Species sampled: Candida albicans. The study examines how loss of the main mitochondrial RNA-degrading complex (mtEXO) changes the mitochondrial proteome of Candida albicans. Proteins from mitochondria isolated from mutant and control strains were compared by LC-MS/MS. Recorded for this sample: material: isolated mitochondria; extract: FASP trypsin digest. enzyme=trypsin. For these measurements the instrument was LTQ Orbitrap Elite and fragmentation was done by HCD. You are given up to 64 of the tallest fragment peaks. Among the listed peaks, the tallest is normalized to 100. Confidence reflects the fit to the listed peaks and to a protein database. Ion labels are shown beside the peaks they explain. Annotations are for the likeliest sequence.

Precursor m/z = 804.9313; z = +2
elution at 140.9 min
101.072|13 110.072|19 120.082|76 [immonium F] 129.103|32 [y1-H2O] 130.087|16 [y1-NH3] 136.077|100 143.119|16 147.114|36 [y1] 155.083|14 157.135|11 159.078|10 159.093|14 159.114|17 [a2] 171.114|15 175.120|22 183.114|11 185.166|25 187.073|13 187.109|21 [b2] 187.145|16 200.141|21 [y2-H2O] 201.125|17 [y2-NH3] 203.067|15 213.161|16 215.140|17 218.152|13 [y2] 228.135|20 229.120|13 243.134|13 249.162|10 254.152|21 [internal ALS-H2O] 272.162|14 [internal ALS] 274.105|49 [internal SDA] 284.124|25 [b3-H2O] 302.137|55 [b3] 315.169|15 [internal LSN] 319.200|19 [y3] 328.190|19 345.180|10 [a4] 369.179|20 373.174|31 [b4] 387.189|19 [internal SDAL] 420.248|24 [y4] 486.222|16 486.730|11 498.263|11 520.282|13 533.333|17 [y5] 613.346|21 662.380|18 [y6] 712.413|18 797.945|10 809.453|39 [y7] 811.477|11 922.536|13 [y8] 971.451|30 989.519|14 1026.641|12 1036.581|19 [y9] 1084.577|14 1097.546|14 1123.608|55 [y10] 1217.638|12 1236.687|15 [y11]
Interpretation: VSDALSNLFELTTAK
Estimated confidence: 99%
Mods: none
Theoretical neutral mass: 1607.8407 Da
Intensity explained: 52%
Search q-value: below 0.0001
Source protein: Arf family guanine nucleotide exchange factor (SEC7, Q5ANF9)
Position in protein: 1569-1583
Organism: Candida albicans
Neutral mass: 1607.848 Da
Likely interfering peptide: QATFHAEQAIAYGTDVVGGINPR [z=3] - y1 175.120, y6 613.346, y7 712.413, y11 1084.577, b10 1097.546